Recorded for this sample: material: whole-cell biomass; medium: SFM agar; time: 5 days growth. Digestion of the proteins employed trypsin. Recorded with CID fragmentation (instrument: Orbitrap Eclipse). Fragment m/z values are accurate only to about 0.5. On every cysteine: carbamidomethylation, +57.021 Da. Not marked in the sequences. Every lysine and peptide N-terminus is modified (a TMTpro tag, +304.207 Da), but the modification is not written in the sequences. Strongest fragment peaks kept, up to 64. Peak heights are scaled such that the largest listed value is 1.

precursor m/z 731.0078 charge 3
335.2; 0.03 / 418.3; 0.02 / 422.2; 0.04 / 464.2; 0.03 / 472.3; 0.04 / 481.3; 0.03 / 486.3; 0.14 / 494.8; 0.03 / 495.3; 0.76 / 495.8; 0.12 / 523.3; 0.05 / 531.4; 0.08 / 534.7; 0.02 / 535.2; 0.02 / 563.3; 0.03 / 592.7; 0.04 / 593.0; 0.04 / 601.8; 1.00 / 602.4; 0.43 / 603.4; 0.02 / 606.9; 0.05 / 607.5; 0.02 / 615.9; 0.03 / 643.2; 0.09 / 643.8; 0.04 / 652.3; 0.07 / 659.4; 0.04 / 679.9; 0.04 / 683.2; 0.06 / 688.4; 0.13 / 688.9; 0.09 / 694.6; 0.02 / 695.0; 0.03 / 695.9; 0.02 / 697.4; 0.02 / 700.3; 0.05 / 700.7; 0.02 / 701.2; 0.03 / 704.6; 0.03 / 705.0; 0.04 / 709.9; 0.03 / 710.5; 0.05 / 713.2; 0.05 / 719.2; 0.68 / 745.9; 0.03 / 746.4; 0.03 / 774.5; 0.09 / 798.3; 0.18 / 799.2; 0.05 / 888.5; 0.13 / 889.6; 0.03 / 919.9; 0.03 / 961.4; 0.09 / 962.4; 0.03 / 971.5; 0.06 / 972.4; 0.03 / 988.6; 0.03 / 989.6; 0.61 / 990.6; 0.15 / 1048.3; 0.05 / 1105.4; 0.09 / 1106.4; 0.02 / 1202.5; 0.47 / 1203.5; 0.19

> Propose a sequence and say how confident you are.
- LLAGDNTPGSYDCTSCR: 99%

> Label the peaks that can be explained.
335.2 (y2 +CR), 422.2 (y3 +S), 523.3 (y4 +T), 683.2 (y5 +C), 798.3 (y6 +D), 961.4 (y7 +Y), 1048.3 (y8 +S), 1105.4 (y9 +G), 1202.5 (y10 +P), 601.8 (y10^2), 652.3 (y11^2 +T), 418.3 (b1 +L), 531.4 (b2 +L), 774.5 (b5 +AGD), 888.5 (b6 +N), 989.6 (b7 +T), 495.3 (b7^2), 615.9 (b10^2 +PGS), 697.4 (b11^2 +Y), 643.2 (y11-18^2), 688.4 (b11-18^2), 799.2 (y6 iso1), 889.6 (b6 iso1), 962.4 (y7 iso1), 990.6 (b7 iso1), 1106.4 (y9 iso1), 1203.5 (y10 iso1)

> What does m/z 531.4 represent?
m/z: 531.4 | Ion: b2 | Description: the first 2 residues (LL), charge 1+

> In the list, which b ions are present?
b1, b2, b5, b6, b7, b10 and b11.